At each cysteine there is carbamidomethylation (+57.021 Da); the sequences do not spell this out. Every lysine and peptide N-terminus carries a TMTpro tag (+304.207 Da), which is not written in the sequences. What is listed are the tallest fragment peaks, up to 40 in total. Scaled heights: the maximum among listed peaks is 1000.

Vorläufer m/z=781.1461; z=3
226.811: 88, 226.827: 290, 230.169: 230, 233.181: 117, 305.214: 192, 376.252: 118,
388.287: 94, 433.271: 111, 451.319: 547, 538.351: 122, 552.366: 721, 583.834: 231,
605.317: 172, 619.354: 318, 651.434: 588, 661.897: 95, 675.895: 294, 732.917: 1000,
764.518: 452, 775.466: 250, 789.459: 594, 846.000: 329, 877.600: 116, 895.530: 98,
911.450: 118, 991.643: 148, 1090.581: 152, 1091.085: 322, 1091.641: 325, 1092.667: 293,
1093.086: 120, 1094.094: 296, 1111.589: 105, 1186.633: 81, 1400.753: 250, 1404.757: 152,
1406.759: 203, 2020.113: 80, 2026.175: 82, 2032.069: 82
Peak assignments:
| m/z | ion |
|---|---|
| 305.214 | intact tag |
| 451.319 | y1 |
| 552.366 | y2 |
| 583.834 | b5^2 |
| 605.317 | b3 |
| 619.354 | b6^2 |
| 651.434 | y3 |
| 675.895 | b7^2 |
| 732.917 | b8^2 |
| 764.518 | y4 |
| 775.466 | prec-NH3^3 |
| 789.459 | b9^2 |
| 846.000 | b10^2 |
| 877.600 | y5 |
| 895.530 | b11^2 |
| 991.643 | y6 |
Peptide: GQDKEALNILVTK
Conf.: confident
PTMs: only the fixed ones
Formula: C86[13C]21H184N20[15N]6O30
Precursor error: -1.4 ppm
Intensity explained: 61%
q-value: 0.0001
Protein match: Putative methyl accepting chemotaxis protein (Bd1340, Q6MNB9)
Location: 137-149
Observed mass: 2340.416 Da
Order taken from the database: G1-D3, K4-E5

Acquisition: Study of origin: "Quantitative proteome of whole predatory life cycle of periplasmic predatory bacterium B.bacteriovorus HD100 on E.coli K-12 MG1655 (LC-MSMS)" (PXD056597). Sample species: Bdellovibrio bacteriovorus HD100. Sample details: strain: HD100 and K-12 MG1655; material: cell pellet; genotype: wild type; medium: Ca/HEPES buffer. The protease used was trypsin. Instrument: Orbitrap Fusion Lumos.